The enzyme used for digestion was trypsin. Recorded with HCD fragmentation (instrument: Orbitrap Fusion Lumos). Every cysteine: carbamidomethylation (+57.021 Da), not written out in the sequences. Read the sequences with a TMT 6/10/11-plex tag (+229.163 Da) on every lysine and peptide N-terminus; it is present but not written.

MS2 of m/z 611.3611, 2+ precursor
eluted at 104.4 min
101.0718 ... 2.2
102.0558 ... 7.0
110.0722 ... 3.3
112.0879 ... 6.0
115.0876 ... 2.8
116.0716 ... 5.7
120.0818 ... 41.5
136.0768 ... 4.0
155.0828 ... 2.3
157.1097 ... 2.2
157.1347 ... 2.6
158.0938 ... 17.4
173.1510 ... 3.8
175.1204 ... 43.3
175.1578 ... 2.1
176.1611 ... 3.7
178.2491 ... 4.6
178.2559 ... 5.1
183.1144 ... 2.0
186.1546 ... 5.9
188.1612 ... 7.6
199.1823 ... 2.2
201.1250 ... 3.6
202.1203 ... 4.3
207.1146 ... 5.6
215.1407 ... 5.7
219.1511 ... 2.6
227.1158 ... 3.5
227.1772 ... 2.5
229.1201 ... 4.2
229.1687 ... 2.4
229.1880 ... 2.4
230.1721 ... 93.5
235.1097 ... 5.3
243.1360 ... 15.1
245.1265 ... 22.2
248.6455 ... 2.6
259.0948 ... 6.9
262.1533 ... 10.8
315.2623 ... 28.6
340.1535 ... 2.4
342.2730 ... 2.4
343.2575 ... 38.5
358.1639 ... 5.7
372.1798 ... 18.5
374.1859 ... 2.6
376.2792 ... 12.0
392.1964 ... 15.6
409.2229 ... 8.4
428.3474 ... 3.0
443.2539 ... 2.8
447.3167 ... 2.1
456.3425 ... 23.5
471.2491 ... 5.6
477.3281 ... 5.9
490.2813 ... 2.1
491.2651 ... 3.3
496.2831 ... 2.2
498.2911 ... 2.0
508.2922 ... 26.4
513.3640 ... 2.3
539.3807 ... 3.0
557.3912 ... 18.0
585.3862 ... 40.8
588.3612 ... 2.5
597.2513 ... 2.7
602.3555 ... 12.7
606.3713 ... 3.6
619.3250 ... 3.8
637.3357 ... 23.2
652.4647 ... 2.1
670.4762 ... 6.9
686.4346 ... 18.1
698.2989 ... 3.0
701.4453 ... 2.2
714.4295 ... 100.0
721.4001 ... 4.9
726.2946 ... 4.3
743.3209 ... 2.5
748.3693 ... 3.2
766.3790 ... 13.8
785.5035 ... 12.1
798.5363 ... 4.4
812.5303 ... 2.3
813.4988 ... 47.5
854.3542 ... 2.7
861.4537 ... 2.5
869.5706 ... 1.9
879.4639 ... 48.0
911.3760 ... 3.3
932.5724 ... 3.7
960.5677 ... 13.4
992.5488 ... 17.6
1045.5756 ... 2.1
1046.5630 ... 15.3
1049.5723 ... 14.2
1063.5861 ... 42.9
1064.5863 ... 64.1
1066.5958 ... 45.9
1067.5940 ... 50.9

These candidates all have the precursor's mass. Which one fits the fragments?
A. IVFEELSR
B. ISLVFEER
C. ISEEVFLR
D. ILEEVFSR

Selected: D, ILEEVFSR. Ion types: b and y; matched: 5 for A, 3 for B, 3 for C and 13 for D.

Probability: 99%
Marked peaks: {"714.4295": "b4", "230.1721": "tag ion", "879.4639": "y7", "813.4988": "b5", "175.1204": "y1", "120.0818": "imm F", "585.3862": "b3", "343.2575": "b1", "315.2623": "a1", "508.2922": "y4", "456.3425": "b2", "637.3357": "y5", "245.1265": "y2-NH3", "372.1798": "int(LEE)", "686.4346": "a4", "557.3912": "a3", "158.0938": "y1-NH3", "392.1964": "y3-NH3", "243.1360": "int(LE)", "766.3790": "y6", "960.5677": "b6", "602.3555": "precursor-H2O++", "785.5035": "a5", "262.1533": "y2", "409.2229": "y3", "102.0558": "imm E", "259.0948": "int(EE)", "112.0879": "imm R-NH3", "215.1407": "int(LE-CO)", "358.1639": "int(EEV)", "207.1146": "int(FS-CO)", "471.2491": "int(LEEV)", "235.1097": "int(FS)", "229.1201": "int(EV)", "619.3250": "y5-H2O", "932.5724": "a6", "201.1250": "int(EV-CO)", "491.2651": "y4-NH3", "748.3693": "y6-H2O", "428.3474": "a2", "861.4537": "y7-H2O", "340.1535": "int(EEV-H2O)", "157.1097": "y1-H2O", "490.2813": "y4-H2O"}